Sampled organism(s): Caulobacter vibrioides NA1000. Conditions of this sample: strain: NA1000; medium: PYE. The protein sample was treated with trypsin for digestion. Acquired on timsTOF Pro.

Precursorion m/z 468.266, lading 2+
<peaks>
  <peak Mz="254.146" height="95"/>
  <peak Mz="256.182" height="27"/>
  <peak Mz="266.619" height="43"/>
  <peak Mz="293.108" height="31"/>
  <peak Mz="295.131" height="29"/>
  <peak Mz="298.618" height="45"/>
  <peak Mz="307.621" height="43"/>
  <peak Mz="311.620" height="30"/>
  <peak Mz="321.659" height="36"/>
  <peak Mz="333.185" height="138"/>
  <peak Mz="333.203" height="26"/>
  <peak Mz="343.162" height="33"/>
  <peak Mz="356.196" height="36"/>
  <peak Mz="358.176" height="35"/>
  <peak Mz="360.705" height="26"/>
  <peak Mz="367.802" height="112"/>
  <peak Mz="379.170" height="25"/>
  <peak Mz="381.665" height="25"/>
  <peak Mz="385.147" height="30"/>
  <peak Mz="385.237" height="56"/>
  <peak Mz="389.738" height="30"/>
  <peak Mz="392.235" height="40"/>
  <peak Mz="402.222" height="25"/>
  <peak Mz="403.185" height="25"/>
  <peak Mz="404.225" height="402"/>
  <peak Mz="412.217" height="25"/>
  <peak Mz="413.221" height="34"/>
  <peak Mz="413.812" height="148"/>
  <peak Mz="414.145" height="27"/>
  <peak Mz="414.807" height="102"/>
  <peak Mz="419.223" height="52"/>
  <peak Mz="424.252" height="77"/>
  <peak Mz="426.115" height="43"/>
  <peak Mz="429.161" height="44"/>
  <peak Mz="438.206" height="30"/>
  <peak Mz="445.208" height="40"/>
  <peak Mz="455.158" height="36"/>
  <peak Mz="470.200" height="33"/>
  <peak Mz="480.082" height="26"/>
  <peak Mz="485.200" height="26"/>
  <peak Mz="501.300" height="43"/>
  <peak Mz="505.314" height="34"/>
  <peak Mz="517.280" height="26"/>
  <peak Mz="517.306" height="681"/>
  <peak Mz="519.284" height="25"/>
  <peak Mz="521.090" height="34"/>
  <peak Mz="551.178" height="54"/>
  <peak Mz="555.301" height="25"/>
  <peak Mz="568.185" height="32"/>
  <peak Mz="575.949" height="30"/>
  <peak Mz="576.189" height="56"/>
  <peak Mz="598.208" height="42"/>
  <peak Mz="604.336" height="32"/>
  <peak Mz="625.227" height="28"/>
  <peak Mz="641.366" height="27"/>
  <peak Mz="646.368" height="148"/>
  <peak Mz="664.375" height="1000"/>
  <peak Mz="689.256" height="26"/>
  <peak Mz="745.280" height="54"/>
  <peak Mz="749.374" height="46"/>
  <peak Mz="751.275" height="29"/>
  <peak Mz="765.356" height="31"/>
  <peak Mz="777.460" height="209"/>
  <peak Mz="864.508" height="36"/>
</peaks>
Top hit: ASLFLATGR
Estimated probability: 99%
Molecular formula: C42H70N12O12
Monoisotopic mass: 934.5236 Da
Matched intensity: 56%
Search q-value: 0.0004
Protein match: Methylmalonyl-CoA mutase beta subunit (CCNA_02458, A0A0H3C946)
Protein positions: 203-211
Fragment annotation: 254.146 b3-18 | 333.185 y3 | 404.225 y4 | 419.223 b4 | 517.306 y5 | 646.368 y6-18 | 664.375 y6 | 777.460 y7 | 864.508 y8